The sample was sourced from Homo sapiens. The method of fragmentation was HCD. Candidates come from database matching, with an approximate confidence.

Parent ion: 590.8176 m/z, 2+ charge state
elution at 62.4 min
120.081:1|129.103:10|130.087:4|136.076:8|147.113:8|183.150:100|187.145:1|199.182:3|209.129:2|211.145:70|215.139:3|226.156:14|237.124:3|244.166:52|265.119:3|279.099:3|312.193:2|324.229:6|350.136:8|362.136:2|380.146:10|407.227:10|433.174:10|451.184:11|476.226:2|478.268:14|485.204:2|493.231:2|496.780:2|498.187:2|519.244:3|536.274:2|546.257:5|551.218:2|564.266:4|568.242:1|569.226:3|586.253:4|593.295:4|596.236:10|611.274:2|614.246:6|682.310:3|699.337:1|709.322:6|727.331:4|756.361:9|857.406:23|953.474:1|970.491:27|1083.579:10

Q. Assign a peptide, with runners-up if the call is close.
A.
1) PLITYDAYPK (high, 99%)

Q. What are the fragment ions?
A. 183.150 (a2), 211.145 (b2), 244.166 (y2), 970.491 (y8), 857.406 (y7), 478.268 (y4), 226.156 (y2-H2O), 451.184 (internal TYDA), 1083.579 (y9), 129.103 (y1-H2O), 380.146 (internal TYD), 407.227 (y3), 756.361 (y6), 350.136 (internal YDA), 136.076 (immonium Y), 147.113 (y1), 324.229 (b3), 130.087 (y1-NH3), 593.295 (y5), 237.124 (internal TY-CO), 279.099 (internal YD), 265.119 (internal TY), 215.139 (internal IT), 493.231 (internal ITYD), 362.136 (internal TYD-H2O), 187.145 (internal IT-CO)

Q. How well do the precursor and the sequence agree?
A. Against the calculated m/z of 590.8161, the error is +2.6 ppm.

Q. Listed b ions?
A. b2 and b3.

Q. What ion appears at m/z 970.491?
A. That peak, m/z 970.491, is y8: the last 8 residues (ITYDAYPK), charge 1+.

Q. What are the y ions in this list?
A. y1, y2, y3, y4, y5, y6, y7, y8 and y9.